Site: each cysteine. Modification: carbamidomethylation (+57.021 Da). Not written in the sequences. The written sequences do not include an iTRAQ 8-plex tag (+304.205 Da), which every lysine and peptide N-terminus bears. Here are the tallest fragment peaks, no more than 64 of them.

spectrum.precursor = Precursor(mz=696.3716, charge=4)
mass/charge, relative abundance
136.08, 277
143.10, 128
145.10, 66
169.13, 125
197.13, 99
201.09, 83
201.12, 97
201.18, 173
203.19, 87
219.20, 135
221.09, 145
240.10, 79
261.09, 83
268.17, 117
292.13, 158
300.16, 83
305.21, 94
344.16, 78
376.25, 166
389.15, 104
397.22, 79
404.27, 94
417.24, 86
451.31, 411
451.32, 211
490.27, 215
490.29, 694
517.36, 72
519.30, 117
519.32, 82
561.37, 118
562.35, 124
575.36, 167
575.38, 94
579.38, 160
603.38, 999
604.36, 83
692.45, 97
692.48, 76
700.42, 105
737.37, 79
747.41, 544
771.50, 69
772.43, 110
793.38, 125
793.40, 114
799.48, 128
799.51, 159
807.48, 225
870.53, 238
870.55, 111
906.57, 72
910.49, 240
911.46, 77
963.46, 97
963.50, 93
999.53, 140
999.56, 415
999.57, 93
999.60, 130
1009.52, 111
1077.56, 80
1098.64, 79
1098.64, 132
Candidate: ANIPVAEVVYGAMEQVDLQK
Confidence: 0.99
Formula: C110[13C]14H204N30[15N]2O37S; Share of listed intensity explained: 44%; Cleavages seen: 13 of 19; Measured neutral mass: 2781.457 Da
Annotation: 451.32 -> y1 | 579.38 -> y2 | 807.48 -> y4 | 906.57 -> y5 | 793.40 -> y11^2 | 376.25 -> b1 | 490.29 -> b2 | 603.38 -> b3 | 700.42 -> b4 | 799.51 -> b5 | 870.53 -> b6 | 999.57 -> b7 | 1098.64 -> b8 | 561.37 -> y2-H2O | 562.35 -> y2-NH3 | 575.38 -> a3 | 771.50 -> a5 | 268.17 -> internal PVA | 292.13 -> internal YGA | 389.15 -> internal MEQ | 136.08 -> imm. Y

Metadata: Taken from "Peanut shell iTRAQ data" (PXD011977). The sample material stems from Arachis hypogaea. The sample was digested using trypsin. The instrument used was TripleTOF 5600.